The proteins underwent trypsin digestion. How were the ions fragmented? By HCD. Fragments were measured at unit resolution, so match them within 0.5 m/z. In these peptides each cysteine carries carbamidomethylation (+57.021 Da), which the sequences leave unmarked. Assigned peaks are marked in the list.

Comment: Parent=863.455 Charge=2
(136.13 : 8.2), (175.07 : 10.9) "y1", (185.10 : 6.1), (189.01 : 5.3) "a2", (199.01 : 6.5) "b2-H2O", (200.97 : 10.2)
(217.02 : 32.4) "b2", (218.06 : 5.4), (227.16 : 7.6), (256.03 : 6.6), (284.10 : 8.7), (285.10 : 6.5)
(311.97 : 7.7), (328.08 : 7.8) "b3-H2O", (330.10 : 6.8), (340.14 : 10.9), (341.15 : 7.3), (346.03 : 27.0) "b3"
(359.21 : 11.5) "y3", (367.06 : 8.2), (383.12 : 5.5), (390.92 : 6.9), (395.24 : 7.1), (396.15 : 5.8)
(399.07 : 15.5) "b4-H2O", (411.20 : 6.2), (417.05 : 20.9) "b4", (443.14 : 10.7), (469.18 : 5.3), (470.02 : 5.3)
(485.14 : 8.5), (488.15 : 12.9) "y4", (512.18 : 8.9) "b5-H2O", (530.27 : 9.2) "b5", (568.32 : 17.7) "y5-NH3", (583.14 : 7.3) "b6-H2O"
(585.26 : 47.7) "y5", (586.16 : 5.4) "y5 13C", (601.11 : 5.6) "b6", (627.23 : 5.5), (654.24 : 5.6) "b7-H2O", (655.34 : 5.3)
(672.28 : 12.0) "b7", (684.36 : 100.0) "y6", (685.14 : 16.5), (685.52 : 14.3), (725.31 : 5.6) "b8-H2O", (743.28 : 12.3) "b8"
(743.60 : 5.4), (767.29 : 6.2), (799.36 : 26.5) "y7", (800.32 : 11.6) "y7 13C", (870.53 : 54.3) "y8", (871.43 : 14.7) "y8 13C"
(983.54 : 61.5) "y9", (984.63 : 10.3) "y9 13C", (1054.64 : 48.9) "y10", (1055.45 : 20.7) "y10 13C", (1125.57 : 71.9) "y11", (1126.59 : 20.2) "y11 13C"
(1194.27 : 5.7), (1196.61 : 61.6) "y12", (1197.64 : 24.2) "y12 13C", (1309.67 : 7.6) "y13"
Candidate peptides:
- SEEALAAALADVPELAR, probability 0.99
Modifications: none
Chemical formula: C74H124N20O27
Intensity explained: 79%
Cleavages seen: 14 of 16
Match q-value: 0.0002
Neutral mass: 1724.895 Da